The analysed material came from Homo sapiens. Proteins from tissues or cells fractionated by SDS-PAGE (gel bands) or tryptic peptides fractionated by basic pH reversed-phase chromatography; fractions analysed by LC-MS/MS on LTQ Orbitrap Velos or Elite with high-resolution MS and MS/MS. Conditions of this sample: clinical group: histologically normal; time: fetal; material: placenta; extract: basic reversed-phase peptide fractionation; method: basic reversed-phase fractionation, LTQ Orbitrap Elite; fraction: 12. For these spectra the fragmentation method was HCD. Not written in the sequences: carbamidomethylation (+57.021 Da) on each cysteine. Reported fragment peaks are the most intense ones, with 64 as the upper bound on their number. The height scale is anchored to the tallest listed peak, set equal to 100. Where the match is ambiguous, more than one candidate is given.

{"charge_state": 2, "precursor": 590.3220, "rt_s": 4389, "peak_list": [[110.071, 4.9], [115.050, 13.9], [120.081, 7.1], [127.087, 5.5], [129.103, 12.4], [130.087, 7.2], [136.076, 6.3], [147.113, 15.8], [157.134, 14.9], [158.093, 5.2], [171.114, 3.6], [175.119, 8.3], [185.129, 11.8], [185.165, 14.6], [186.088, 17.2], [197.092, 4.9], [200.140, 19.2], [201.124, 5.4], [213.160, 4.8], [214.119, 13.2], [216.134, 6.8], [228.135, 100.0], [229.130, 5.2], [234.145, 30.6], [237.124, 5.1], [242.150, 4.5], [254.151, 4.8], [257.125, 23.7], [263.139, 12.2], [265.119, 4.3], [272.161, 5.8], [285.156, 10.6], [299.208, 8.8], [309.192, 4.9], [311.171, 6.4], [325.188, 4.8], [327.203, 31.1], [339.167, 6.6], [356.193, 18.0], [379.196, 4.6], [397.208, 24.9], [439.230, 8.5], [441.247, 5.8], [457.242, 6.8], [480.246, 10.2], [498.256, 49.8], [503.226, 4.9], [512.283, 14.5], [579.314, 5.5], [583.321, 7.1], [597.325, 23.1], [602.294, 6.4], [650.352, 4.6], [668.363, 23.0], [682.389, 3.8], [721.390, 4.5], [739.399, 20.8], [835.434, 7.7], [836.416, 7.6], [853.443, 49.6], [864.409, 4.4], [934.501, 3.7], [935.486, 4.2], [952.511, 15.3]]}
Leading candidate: [Carbamyl]-ALVNAAVTYSK
Probability: 99%
Alternatives: none
Modifications: carbamylation on the N-terminus | Molecular formula: C52H86N14O17 | Calculated mass: 1178.6295 Da | Error: -0.1 ppm | Explained intensity: 85% | Backbone bonds with an ion: 10 of 10 | Protein match: ATP synthase F(0) complex subunit g, mitochondrial (ATP5MG, O75964) | Measured neutral mass: 1178.629 Da
Peak labels: y1 (147.11); y2 (234.15); y3 (397.21); y4 (498.26); y5 (597.33); y6 (668.36); y7 (739.40); y8 (853.44); y9 (952.51); b1 (115.05); b2 (228.14); b3 (327.20); b4 (441.25); b5 (512.28); b6 (583.32); b7 (682.39); y1-H2O (129.10); y1-NH3 (130.09); y2-H2O (216.13); y3-H2O (379.20); y4-H2O (480.25); y5-H2O (579.31); y6-H2O (650.35); y7-H2O (721.39); y8-H2O (835.43); y8-NH3 (836.42); y9-H2O (934.50); y9-NH3 (935.49); b3-H2O (309.19); a2 (200.14); a3 (299.21); internal NA-CO (158.09); internal AV (171.11); internal LV-CO (185.17); internal NA (186.09); internal VT (201.12); internal LV (213.16); internal VN (214.12); internal TY-CO (237.12); internal AAV (242.15); internal AVT-H2O (254.15); internal NAA (257.13); internal TY (265.12); internal AVT (272.16); internal VNA (285.16); internal VNAA (356.19); immonium Y (136.08)